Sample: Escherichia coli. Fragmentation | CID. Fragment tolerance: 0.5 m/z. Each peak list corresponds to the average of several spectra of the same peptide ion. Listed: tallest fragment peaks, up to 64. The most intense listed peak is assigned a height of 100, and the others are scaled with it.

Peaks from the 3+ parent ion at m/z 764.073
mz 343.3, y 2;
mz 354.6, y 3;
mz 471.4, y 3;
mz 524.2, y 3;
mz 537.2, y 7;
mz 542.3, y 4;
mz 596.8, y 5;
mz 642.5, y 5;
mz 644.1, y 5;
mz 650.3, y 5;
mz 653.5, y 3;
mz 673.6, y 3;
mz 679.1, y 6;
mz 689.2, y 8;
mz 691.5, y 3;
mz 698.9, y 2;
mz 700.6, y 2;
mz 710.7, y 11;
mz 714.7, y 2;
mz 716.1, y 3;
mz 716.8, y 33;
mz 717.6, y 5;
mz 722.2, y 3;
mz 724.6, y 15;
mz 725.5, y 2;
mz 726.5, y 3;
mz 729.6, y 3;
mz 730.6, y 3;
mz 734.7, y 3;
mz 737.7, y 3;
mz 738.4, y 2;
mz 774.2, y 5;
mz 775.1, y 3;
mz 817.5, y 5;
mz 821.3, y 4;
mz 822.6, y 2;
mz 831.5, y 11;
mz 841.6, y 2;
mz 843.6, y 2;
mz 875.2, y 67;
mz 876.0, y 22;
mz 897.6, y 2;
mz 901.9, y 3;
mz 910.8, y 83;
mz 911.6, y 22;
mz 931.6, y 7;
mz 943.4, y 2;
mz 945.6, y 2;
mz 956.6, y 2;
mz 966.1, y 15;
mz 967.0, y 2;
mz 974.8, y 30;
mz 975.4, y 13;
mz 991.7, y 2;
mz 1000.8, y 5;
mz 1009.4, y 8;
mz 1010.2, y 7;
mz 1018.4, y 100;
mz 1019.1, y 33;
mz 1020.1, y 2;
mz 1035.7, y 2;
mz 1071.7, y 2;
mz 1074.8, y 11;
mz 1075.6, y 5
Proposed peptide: AAISQASDVAALDNVRVEYLGK, probability 99%
Modifications: none
Chemical formula: C99H164N28O34
Intensity explained: 59%
Bond coverage: 10 of 21
Protein: Phenylalanine--tRNA ligase alpha subunit (pheS, P08312)
Position in protein: 13-34
Taxon: Escherichia coli
Matched peaks: 471.4: b5, 542.3: b6, 653.5: y11 2+, 689.2: y12 2+, 716.8: y20 3+, 724.6: y13 2+, 831.5: y15 2+, 841.6: b17 2+, 875.2: y16 2+, 910.8: y17 2+, 945.6: y8-H2O, 974.8: y18 2+, 1009.4: y19-H2O 2+ or y19-NH3 2+, 1018.4: y19 2+, 1074.8: y20 2+